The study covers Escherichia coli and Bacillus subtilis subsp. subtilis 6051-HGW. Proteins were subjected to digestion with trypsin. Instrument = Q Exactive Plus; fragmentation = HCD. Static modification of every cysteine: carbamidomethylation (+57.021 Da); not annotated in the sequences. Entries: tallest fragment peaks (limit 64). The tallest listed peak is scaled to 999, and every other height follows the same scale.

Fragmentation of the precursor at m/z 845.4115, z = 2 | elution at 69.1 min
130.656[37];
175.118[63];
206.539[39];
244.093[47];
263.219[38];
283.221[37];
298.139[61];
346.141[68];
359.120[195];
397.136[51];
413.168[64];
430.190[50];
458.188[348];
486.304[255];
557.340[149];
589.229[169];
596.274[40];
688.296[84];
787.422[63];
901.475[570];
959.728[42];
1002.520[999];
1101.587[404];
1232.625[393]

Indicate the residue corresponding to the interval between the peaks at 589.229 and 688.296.
The two peaks differ by 99.067; this matches valine (V), residue mass 99.068.

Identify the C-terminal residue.
The residue is arginine (R).

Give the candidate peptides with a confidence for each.
GDADVMVTGGTEAPLTR
Reliability: firm, 99%

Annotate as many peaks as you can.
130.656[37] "n/a";
175.118[63] "y1";
206.539[39] "n/a";
244.093[47] "b3";
263.219[38] "n/a";
283.221[37] "n/a";
298.139[61] "int EAP";
346.141[68] "int DVM";
359.120[195] "b4";
397.136[51] "n/a";
413.168[64] "n/a";
430.190[50] "a5";
458.188[348] "b5";
486.304[255] "y4";
557.340[149] "y5";
589.229[169] "b6";
596.274[40] "n/a";
688.296[84] "b7";
787.422[63] "n/a";
901.475[570] "y9";
959.728[42] "n/a";
1002.520[999] "y10";
1101.587[404] "y11";
1232.625[393] "y12"

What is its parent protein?
3-oxoacyl-[acyl-carrier-protein] synthase 2 (fabF, O34340, Bacillus subtilis), residues 181 to 197.

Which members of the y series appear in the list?
y1, y4, y5, y9, y10, y11 and y12.